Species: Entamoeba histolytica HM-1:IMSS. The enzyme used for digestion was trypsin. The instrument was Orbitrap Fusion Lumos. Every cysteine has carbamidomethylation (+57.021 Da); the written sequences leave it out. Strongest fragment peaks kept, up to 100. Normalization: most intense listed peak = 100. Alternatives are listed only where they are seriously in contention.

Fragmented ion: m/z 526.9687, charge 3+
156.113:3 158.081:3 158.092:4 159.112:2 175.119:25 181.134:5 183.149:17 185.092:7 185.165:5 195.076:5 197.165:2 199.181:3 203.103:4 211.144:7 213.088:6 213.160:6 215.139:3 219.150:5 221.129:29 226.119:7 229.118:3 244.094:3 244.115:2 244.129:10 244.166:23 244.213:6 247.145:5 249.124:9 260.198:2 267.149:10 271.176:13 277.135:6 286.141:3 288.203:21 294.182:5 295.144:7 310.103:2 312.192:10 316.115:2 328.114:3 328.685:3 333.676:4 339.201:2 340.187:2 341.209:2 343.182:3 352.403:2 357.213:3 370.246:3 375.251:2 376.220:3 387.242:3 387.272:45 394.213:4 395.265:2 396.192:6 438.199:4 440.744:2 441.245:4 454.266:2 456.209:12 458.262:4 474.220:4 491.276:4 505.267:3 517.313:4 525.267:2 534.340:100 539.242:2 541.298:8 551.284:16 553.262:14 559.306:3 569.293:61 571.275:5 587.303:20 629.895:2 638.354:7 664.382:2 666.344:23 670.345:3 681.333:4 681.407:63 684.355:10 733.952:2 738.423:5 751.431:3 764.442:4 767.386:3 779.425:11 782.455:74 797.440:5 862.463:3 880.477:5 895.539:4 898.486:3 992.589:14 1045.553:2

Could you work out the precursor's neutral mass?
Neutral mass = 3 × (m/z − 1.00728) = 1577.884 Da.

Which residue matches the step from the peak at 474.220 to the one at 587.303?
Delta = 113.083; match: leucine or isoleucine (L/I) (residue mass 113.084).

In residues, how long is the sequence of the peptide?
13 residues in total.

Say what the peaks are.
175.119 y1 +R
288.203 y2 +L
387.272 y3 +V
534.340 y4 +F
681.407 y5 +F
341.209 y5 2+
782.455 y6 +T
895.539 y7 +I
992.589 y8 +P
474.220 b4
587.303 b5 +I
684.355 b6 +P
797.440 b7 +I
898.486 b8 +T
1045.553 b9 +F
158.092 y1-NH3
271.176 y2-NH3
370.246 y3-NH3
517.313 y4-NH3
664.382 y5-NH3
764.442 y6-H2O
213.088 b2-H2O
328.114 b3-H2O
456.209 b4-H2O
569.293 b5-H2O
666.344 b6-H2O
333.676 b6-H2O 2+
779.425 b7-H2O
880.477 b8-H2O
440.744 b8-H2O 2+
203.103 a2
559.306 a5
183.149 int. IP-CO
185.165 int. VL-CO
211.144 int. IP
213.160 int. VL
215.139 int. IT
219.150 int. FV-CO
221.129 int. TF-CO
244.129 int. DK
247.145 int. FV
249.124 int. TF
267.149 int. FF-CO
294.182 int. PIT-H2O
295.144 int. FF
312.192 int. PIT
357.213 int. DKI
394.213 int. FFV
396.192 int. TFF
454.266 int. DKIP
458.262 int. TDKI

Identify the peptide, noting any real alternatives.
ETDKIPITFFVLR (almost certain, 99%)

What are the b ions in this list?
b4, b5, b6, b7, b8 and b9.

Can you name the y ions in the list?
y1, y2, y3, y4, y5, y6, y7 and y8.